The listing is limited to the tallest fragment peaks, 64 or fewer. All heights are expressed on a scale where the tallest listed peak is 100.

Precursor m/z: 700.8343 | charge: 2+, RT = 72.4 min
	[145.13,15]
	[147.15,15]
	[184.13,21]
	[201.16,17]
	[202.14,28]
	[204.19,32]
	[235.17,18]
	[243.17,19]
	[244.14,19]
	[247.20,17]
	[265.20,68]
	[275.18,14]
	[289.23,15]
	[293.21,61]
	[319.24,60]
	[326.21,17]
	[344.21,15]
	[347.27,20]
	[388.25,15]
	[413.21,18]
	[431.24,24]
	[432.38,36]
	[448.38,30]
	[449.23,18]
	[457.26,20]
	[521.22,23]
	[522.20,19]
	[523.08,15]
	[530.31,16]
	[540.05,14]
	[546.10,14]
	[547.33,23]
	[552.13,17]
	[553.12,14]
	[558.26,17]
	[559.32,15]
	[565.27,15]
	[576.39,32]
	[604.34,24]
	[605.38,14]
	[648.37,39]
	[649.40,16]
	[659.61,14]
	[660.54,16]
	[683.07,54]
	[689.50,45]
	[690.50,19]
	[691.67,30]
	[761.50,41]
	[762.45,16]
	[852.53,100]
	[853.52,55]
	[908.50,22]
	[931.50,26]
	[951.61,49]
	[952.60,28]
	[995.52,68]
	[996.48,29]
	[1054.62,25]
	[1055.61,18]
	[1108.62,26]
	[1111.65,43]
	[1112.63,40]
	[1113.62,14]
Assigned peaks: 147.15: y(1); 204.19: y(2); 319.24: y(3); 432.38: y(4); 547.33: y(5); 648.37: y(6); 761.50: y(7); 908.50: y(8); 995.52: y(9); 1108.62: y(10); 293.21: b(2); 530.31: y(5)-NH3; 275.18: b(2)-H2O; 388.25: b(3)-H2O; 265.20: a(2); 1054.62: a(9); 649.40: y(6) iso1; 762.45: y(7) iso1; 996.48: y(9) iso1
Top candidate: EYLSM(+15.99)LTDIN(+0.98)GK
Estimated probability: 99%
Mods: oxidation on M5 and deamidation on N10 | Formula: C60H97N13O23S | Monoisotopic mass: 1399.6541 Da | Precursor error: -0.0 ppm | Observed mass: 1399.654 Da | Residues whose order the peaks leave open: E1-Y2

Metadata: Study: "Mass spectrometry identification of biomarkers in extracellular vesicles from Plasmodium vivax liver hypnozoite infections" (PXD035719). Recorded for this sample: material: plasma extracellular vesicles. Digestion enzyme: trypsin. Spectra were acquired by HCD fragmentation; the instrument was Orbitrap Fusion Lumos. Low-resolution MS/MS; allow 0.5 m/z on fragment masses.